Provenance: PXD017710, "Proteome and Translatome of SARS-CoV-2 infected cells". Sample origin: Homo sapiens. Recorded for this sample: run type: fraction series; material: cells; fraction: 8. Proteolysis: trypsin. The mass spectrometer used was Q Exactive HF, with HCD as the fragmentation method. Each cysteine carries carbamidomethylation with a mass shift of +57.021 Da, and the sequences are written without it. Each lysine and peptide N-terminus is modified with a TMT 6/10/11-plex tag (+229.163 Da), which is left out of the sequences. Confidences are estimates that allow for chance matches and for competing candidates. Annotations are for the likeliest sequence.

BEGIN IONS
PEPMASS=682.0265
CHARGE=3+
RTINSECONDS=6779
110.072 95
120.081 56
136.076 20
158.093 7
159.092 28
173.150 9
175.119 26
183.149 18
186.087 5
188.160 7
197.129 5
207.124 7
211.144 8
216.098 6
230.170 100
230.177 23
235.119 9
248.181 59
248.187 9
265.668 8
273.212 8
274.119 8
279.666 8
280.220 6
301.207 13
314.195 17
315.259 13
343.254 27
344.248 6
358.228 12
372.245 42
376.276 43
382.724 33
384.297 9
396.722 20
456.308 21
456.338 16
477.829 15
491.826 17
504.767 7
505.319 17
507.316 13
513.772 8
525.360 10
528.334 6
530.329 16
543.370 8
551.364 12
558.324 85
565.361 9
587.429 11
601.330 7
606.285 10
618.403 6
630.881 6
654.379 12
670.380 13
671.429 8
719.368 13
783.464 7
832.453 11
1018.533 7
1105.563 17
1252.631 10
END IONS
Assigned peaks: immonium H at 110.072, immonium F at 120.081, y1-NH3 at 158.093, immonium W at 159.092, y1 at 175.119, int PH-CO at 207.124, int SQ at 216.098, cleaved tag at 230.170, int PH at 235.119, a1 at 273.212, int SW at 274.119, b1 at 301.207, a2 at 344.248, b2 at 372.245, b5++ at 396.722, b7-H2O++ at 504.767, b7++ at 513.772, a3 at 530.329, b3 at 558.324, y5 at 606.285, y6 at 719.368, y7 at 832.453, y8 at 1018.533, y9 at 1105.563, y10 at 1252.631
Peptide call: AAWPHFSWLLSQSER
Chance of being right: 99%
Formula: C93[13C]4H139N24[15N]O24; Error: +2.3 ppm; Bond coverage: 10 of 14; Protein: Protein FAM151A (FAM151A, Q8WW52); Measured neutral mass: 2043.058 Da; Stretches of unproven order: P4-H5, S11-E14